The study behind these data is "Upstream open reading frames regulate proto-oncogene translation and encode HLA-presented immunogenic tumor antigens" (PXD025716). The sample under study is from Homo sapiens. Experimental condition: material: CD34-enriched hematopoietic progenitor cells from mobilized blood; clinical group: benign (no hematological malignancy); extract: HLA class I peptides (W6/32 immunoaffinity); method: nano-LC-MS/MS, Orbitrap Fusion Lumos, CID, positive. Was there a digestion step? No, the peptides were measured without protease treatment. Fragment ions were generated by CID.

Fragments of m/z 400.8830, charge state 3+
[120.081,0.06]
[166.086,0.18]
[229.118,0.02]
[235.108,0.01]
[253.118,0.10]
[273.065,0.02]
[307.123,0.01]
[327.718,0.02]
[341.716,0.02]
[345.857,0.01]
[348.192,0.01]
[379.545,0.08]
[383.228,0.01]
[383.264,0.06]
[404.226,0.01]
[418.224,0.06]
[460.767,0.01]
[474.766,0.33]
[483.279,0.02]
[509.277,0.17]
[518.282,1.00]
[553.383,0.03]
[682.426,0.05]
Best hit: RRMFPFLSF, probability 90%
Modifications: none
Calculated monoisotopic mass: 1199.6274 Da
Intensity explained: 83%
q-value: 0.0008
Observed mass: 1199.627 Da
Peaks accounted for:
[120.081,0.06] immonium F
[166.086,0.18] y1+
[229.118,0.02] ?
[235.108,0.01] y2-H2O+
[253.118,0.10] y2+
[273.065,0.02] ?
[307.123,0.01] ?
[327.718,0.02] ?
[341.716,0.02] ?
[345.857,0.01] ?
[348.192,0.01] y3-H2O+
[379.545,0.08] ?
[383.228,0.01] ?
[383.264,0.06] ?
[404.226,0.01] ?
[418.224,0.06] b6++
[460.767,0.01] ?
[474.766,0.33] b7++
[483.279,0.02] ?
[509.277,0.17] b8-H2O++
[518.282,1.00] b8++
[553.383,0.03] ?
[682.426,0.05] ?